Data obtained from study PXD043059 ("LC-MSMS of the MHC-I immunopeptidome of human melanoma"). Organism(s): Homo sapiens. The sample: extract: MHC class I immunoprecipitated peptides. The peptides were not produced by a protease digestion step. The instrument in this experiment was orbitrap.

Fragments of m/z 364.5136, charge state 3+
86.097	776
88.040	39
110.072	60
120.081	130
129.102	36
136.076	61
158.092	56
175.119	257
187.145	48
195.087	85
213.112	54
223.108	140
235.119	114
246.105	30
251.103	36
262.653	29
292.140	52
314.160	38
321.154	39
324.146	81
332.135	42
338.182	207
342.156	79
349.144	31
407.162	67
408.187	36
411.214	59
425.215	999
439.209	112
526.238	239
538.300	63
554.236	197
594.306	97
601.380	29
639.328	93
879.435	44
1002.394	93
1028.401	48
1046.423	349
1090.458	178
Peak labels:
175.119  y1+ +R
338.182  y2+ +Y
425.215  y3+ +S
213.112  y3++
538.300  y4+ +I
554.236  b5+
158.092  y1-NH3+
321.154  y2-NH3+
408.187  y3-NH3+
332.135  b3-H2O+
88.040  a1+
526.238  a5+
195.087  internal HG
223.108  internal SY-CO
235.119  internal PH
251.103  internal SY
292.140  internal PHG
342.156  internal HGF
439.209  internal PHGF
639.328  internal PHGFIS
86.097  Imm-L/I
110.072  Imm-H
120.081  Imm-F
136.076  Imm-Y
Sequence: DPHGFISYR, very high
PTMs: none
Calculated monoisotopic mass: 1090.5196 Da
Bonds covered: 4 of 8
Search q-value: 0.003
Source protein: Mitochondrial import inner membrane translocase subunit TIM50 (TIMM50, Q3ZCQ8)
Protein's organism: Homo sapiens
Order not fixed by the main ion series: D1-F5